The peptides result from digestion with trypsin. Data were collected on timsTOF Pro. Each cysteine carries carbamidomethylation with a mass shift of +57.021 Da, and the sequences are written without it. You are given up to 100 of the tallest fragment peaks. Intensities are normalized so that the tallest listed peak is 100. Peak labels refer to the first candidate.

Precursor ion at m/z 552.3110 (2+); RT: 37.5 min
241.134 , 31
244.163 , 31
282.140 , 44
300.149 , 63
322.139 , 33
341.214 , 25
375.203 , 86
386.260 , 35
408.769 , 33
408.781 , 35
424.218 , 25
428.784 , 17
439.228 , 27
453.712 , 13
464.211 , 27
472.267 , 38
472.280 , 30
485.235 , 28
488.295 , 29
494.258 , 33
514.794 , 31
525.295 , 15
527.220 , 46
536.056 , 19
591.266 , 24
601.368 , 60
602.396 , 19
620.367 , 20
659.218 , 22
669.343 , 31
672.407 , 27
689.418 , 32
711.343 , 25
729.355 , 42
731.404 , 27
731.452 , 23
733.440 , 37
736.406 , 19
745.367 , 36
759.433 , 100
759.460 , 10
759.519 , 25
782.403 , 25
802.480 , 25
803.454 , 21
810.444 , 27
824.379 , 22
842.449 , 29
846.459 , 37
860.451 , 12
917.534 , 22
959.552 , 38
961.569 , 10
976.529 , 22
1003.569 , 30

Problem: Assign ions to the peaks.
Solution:
244.163  y2
375.203  y3
485.235  b6-H2O
514.794  y10-H2O(2+)
601.368  y5
672.407  y6
759.433  y7
842.449  b9-H2O
846.459  y8
860.451  b9
959.552  y9

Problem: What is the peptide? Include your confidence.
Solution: GSLSSALLMPK (99%)

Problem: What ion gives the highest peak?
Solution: The m/z 759.433 peak is y7, meaning the last 7 residues (SALLMPK), charge 1+.

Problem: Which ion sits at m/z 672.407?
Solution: The ion y6 accounts for m/z 672.407: the last 6 residues (ALLMPK), charge 1+.